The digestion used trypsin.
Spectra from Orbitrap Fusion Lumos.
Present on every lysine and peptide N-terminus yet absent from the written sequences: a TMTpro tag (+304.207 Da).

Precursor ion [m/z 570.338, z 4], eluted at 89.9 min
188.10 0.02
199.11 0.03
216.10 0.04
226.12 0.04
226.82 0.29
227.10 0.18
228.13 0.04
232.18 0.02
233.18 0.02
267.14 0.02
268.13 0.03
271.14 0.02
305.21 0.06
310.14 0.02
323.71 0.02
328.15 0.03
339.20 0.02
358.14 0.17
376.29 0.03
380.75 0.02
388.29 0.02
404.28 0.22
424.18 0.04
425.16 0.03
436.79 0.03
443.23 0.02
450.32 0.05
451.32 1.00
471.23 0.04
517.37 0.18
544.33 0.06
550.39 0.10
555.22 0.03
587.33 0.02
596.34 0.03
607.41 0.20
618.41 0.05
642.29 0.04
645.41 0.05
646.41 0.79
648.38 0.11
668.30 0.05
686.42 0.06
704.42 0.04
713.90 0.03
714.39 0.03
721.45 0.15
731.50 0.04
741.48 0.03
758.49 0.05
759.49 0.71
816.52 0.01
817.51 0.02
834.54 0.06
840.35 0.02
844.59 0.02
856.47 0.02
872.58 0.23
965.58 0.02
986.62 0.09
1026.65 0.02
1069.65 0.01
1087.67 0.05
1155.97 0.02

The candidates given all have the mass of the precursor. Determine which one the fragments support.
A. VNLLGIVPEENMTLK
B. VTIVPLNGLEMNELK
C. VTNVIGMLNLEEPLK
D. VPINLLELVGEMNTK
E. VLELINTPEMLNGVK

It's E: VLELINTPEMLNGVK. Matching b and y ions: 2 for A, 3 for B, 2 for C, 2 for D and 14 for E.

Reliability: secure
Fragment ions: 188.10: internal NT-CO | 199.11: internal TP | 216.10: internal NT | 227.10: internal PE | 228.13: internal IN | 271.14: internal NGV | 305.21: intact tag | 310.14: internal TPE-H2O | 328.15: internal TPE | 358.14: internal PEM | 376.29: a(1) | 404.28: b(1) | 451.32: y(1) | 471.23: internal PEML | 517.37: b(2) | 550.39: y(2) | 587.33: y(8)-H2O++ | 596.34: y(8)++ | 607.41: y(3) | 618.41: a(3) | 642.29: internal PEMLNG | 646.41: b(3) | 704.42: y(4)-NH3 | 721.45: y(4) | 731.50: a(4) | 741.48: b(4)-H2O | 759.49: b(4) | 817.51: y(5)-NH3 | 834.54: y(5) | 844.59: a(5) | 872.58: b(5) | 965.58: y(6) | 986.62: b(6) | 1069.65: b(7)-H2O | 1087.67: b(7)